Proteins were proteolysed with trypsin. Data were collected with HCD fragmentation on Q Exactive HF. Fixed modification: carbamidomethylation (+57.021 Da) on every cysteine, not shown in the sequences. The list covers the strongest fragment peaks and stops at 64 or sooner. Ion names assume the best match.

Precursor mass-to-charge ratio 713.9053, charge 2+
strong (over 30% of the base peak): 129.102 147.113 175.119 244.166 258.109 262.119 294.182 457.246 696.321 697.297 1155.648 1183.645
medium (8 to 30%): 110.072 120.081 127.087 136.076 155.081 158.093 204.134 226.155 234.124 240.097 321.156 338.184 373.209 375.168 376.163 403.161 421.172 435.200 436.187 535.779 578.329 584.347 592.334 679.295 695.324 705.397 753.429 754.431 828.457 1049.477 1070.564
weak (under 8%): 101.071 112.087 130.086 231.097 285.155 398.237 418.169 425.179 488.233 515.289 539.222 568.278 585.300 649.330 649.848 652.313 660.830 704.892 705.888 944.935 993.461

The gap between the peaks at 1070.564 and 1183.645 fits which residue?
The gap equals 113.081 and corresponds to leucine or isoleucine (L/I), which has a residue mass of 113.084.

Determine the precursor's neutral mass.
1425.796 Da, i.e. (m/z − 1.00728) × 2.

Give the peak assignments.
[(147.113, "y1"), (244.166, "y2"), (649.848, "y12++"), (515.289, "b4"), (828.457, "b7"), (1070.564, "b10"), (535.779, "b10++"), (1183.645, "b11"), (592.334, "b11++"), (129.102, "y1-H2O"), (130.086, "y1-NH3"), (226.155, "y2-H2O"), (1155.648, "a11"), (704.892, "precursor-H2O++"), (705.397, "precursor-NH3++"), (101.071, "imm. Q"), (112.087, "imm. R-NH3")]

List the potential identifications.
#1 KRTEALEQGGLPK 99%